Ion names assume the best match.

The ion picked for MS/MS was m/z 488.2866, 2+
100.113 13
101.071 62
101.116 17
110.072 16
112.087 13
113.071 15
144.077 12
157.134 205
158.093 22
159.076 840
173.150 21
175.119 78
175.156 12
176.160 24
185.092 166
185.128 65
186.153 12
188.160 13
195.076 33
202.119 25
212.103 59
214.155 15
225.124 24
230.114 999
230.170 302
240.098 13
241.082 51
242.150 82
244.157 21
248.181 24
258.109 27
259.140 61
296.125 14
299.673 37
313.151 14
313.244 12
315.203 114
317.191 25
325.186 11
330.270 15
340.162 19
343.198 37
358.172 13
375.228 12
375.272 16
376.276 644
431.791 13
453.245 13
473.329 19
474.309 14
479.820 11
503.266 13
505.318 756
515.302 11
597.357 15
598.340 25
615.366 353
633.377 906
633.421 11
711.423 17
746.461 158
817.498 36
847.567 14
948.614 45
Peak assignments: 101.07 = immonium Q, 157.13 = internal AI-CO, 159.08 = b2, 185.13 = internal AI, 202.12 = a3, 212.10 = b3-H2O, 214.16 = internal IQ-CO, 230.11 = b3, 230.17 = intact tag, 240.10 = internal QE-H2O, 242.15 = internal IQ, 258.11 = internal QE, 315.20 = a4, 325.19 = b4-H2O, 343.20 = b4, 376.28 = y1, 453.25 = b5-H2O, 505.32 = y2, 615.37 = y3-H2O, 633.38 = y3, 746.46 = y4, 817.50 = y5
Suggested sequence: TGAIQEK[TMT6plex] (prob. 0.98)
Modifications: a TMT 6/10/11-plex tag on K7; Elemental formula: C39[13C]4H75N10[15N]O14; Calculated monoisotopic mass: 974.5600 Da; Matched intensity: 85%; Bonds covered: 5 of 6; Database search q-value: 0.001; Protein: Elongation factor P (efp, P64038); Taxon: Staphylococcus aureus; Neutral mass: 974.559 Da; Order taken from the database: T1-G2

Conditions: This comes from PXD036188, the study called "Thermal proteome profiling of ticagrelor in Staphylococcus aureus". Sample origin: Staphylococcus aureus. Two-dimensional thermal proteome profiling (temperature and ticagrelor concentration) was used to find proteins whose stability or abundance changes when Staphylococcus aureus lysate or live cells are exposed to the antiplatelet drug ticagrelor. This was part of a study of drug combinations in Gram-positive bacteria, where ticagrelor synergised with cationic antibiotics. Cells or lysate treated with ticagrelor doses, heated across a temperature range; soluble protein collected, processed by modified SP3, trypsin-digested, TMT-labelled, analysed by shotgun LC-MS/MS on a Q Exactive Orbitrap. Sample details: tmt mix: ticagrelor doses and temperatures (2D thermal proteome profiling). The proteins were cleaved with trypsin. Mass spectrometer: Q Exactive.